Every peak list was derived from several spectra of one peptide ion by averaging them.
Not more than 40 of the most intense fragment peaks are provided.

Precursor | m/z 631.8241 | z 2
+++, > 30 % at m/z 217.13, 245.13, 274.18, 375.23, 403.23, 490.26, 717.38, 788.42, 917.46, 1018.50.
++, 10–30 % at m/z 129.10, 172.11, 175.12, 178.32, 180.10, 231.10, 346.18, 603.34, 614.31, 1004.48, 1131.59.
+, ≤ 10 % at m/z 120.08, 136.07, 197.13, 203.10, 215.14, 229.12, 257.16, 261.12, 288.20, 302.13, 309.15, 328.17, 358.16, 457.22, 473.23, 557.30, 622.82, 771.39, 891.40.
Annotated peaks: y(1) +R 175.12, y(2) +L 288.20, y(3) +S 375.23, y(4) +N(deam) 490.26, y(5) +L 603.34, y(6) +N 717.38, y(7) +A 788.42, y(8) +E 917.46, y(9) +T 1018.50, y(10) +L 1131.59, b(2) +ML 245.13, b(3) +T 346.18, y(4)-NH3 473.23, y(7)-NH3 771.39, y(10)-H2O++ 557.30, b(3)-H2O 328.17, a(2) 217.13, precursor-H2O++ 622.82, LT-H2O internal 197.13, TE-CO internal 203.10, LT internal 215.14, LN(deam) internal 229.12, TE internal 231.10, TEA internal 302.13
Call: MLTEANLN(deam)SLR
Certainty: 99%
Could also be: none found
Intensity explained: 73% | Protein: L-glyceraldehyde 3-phosphate reductase (gpr, Q46851) | Organism: Escherichia coli | Residues whose order the peaks leave open: none

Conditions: In terms of species, the sample is from Escherichia coli. Tandem mass spectra were obtained by HCD.